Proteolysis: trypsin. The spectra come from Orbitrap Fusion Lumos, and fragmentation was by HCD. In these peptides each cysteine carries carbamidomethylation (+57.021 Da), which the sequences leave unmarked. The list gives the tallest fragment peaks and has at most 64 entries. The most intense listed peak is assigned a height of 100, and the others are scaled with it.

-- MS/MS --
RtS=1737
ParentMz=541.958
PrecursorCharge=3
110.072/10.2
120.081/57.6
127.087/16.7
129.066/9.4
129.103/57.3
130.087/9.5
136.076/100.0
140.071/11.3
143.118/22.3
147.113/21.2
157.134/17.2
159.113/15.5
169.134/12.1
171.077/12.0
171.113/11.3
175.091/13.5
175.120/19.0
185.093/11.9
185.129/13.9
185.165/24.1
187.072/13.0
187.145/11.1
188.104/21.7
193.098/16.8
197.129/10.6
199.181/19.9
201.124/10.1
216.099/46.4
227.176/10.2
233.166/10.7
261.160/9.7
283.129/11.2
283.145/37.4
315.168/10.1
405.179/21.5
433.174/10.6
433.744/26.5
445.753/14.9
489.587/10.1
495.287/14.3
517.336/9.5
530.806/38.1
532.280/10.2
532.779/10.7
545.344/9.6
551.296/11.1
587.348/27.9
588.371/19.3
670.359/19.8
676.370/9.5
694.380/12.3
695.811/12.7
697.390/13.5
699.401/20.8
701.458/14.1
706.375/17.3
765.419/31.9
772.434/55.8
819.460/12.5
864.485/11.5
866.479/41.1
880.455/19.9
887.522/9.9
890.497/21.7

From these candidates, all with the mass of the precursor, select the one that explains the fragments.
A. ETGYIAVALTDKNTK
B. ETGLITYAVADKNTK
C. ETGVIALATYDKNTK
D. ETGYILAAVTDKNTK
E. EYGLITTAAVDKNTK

Candidate A, ETGYIAVALTDKNTK. Counting the matched b and y ions gives 9 for A, 3 for B, 2 for C, 5 for D and 1 for E.

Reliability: 0.99
Labelled peaks:
m/z 129.103: y1-18
m/z 130.087: y1-17
m/z 136.076: Y immonium
m/z 147.113: y1
m/z 433.174: b4-18
m/z 445.753: y8^2+
m/z 495.287: y9^2+
m/z 530.806: y10^2+
m/z 587.348: y11^2+
m/z 697.390: y13^2+
m/z 706.375: y6
m/z 819.460: y7
m/z 890.497: y8